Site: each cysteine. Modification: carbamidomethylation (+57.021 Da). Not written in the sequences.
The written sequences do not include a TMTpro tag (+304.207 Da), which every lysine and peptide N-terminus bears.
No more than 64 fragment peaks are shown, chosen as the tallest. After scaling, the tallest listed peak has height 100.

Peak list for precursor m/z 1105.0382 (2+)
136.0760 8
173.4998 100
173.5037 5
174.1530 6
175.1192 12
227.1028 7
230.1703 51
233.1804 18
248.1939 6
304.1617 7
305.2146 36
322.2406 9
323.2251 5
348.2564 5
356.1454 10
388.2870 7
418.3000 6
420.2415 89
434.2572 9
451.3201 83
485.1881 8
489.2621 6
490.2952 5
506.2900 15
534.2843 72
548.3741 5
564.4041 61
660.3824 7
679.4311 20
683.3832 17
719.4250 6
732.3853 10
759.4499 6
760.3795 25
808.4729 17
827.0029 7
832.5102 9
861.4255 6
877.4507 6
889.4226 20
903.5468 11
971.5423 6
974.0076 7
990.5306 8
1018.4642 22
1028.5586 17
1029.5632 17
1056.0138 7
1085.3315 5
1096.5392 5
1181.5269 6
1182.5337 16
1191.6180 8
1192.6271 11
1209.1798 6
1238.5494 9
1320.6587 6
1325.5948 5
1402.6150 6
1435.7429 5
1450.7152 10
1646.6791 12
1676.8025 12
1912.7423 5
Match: DNPEEEYGYEDLK
Chance of being right: 0.99
Modified residues: only the fixed ones; Calculated mass: 2208.0720 Da; Mass error: -4.6 ppm; Intensity explained: 58%; Bonds covered: 11 of 12; Neutral mass: 2208.062 Da; Residues the ladder does not order: P3-E4
Fragment assignments:
m/z 136.0760: Y immonium
m/z 227.1028: internal PE
m/z 305.2146: intact tag
m/z 356.1454: internal PEE
m/z 420.2415: b1
m/z 451.3201: y1
m/z 485.1881: internal PEEE
m/z 506.2900: a2
m/z 534.2843: b2
m/z 564.4041: y2
m/z 679.4311: y3
m/z 732.3853: a4
m/z 760.3795: b4
m/z 808.4729: y4
m/z 861.4255: a5
m/z 889.4226: b5
m/z 971.5423: y5
m/z 1018.4642: b6
m/z 1028.5586: y6
m/z 1029.5632: y6 13C
m/z 1096.5392: precursor-NH3++
m/z 1181.5269: b7
m/z 1191.6180: y7
m/z 1192.6271: y7 13C
m/z 1238.5494: b8
m/z 1320.6587: y8

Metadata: The sample was prepared from Rattus norvegicus. Sample details: material: whole brain. Cleavage enzyme: trypsin. Instrument: Orbitrap Fusion, HCD.